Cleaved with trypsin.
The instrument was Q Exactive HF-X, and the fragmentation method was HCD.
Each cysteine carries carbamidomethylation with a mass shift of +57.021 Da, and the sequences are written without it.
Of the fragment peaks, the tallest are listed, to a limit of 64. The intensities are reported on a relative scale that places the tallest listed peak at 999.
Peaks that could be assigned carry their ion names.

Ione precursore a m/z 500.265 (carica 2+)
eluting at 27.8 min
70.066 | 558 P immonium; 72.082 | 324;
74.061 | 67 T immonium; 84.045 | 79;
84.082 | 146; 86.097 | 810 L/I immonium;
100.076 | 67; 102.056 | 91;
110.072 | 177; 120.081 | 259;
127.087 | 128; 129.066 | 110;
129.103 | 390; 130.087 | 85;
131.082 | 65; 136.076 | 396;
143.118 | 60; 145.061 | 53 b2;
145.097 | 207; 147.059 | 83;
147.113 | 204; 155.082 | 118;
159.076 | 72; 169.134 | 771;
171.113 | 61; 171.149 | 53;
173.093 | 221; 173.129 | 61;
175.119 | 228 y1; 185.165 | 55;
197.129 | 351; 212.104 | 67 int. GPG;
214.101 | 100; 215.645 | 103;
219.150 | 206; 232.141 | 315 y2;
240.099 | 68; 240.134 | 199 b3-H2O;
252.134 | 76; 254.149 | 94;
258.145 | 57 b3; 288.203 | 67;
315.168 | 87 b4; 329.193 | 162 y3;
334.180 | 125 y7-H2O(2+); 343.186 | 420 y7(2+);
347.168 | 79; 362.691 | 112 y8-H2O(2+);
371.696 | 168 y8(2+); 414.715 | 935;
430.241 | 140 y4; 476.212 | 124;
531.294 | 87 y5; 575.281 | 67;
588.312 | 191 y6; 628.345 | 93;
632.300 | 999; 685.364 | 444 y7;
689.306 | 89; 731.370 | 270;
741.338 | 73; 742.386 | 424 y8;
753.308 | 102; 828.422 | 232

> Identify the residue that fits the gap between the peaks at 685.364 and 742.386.
A gap of 57.022 fits glycine (G), residue mass 57.021.

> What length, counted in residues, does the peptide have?
It contains 11 residues.

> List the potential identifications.
GSIGPGTTPGR
Assignment confidence: 99%
Could also be: n/a

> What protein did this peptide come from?
Large ribosomal subunit protein uL3c (rpl3, D1J752), residues 144 to 154.

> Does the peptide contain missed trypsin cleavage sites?
No, none.

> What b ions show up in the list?
b2, b3 and b4.